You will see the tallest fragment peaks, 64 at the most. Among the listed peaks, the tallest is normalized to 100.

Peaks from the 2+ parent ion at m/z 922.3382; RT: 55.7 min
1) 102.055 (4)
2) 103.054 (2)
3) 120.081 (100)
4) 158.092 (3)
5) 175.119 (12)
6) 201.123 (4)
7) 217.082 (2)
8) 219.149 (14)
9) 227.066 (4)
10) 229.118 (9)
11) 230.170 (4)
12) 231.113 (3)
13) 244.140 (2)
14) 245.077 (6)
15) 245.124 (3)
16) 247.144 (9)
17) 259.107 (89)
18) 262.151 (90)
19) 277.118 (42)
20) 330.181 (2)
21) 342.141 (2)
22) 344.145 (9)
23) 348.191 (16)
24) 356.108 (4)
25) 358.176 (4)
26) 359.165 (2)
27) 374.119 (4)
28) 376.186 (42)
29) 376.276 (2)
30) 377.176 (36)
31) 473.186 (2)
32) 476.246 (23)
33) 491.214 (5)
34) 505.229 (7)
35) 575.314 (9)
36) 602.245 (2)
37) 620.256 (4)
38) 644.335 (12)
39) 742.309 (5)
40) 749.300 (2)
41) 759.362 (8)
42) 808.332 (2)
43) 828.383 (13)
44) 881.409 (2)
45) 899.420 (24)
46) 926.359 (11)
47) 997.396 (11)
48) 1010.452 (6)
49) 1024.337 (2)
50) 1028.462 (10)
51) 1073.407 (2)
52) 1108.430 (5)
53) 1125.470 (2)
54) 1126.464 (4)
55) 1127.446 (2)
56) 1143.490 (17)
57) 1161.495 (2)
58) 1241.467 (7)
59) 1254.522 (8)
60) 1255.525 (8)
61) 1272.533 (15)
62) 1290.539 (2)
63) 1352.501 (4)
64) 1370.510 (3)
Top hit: [Acetyl]-SFVEDEAS[Phospho]DS[Phospho]VVDSR (0.99)
PTMs: acetylation on the N-terminus, phosphorylation on S8 and phosphorylation on S10
Chemical formula: C69H108N18O37P2
Theoretical neutral mass: 1842.6598 Da
Mass error: +1.1 ppm
Bonds covered: 12 of 14
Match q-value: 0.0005
From protein: Nucleophosmin/nucleoplasmin, 3 (npm3, Q5BLA5)
Organism: Danio rerio
Measured neutral mass: 1842.662 Da
What each peak is: a1 = 102.055; imm. F = 120.081; y1-NH3 = 158.092; y1 = 175.119; VE-CO internal = 201.123; ED-CO internal = 217.082; FV-CO internal = 219.149; ED-H2O internal = 227.066; VE internal = 229.118; y2-H2O = 244.140; ED internal = 245.077; y2-NH3 = 245.124; FV internal = 247.144; b2-H2O = 259.107; y2 = 262.151; b2 = 277.118; VED internal = 344.145; a3 = 348.191; EDE-H2O internal = 356.108; b3-H2O = 358.176; y3-H2O = 359.165; EDE internal = 374.119; b3 = 376.186; y3 = 377.176; VEDE internal = 473.186; y4 = 476.246; FVED internal = 491.214; b4 = 505.229; y5 = 575.314; b5-H2O = 602.245; b5 = 620.256; y6-H3PO4 = 644.335; y6 = 742.309; b6 = 749.300; y7-H3PO4 = 759.362; y8-H3PO4 = 926.359; y9-H3PO4 = 997.396; y8 = 1024.337; y11-H3PO4 = 1241.467; y12-H3PO4 = 1370.510

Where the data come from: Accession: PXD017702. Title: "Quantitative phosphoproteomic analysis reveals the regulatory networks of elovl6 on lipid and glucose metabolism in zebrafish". In terms of species, the sample is from Danio rerio. Sample details: material: liver; extract: IMAC phosphopeptide enrichment; tmt mix: wild type and elovl6 knockout livers. Protein digestion was performed with trypsin. Spectra were recorded on Q Exactive Plus using HCD fragmentation.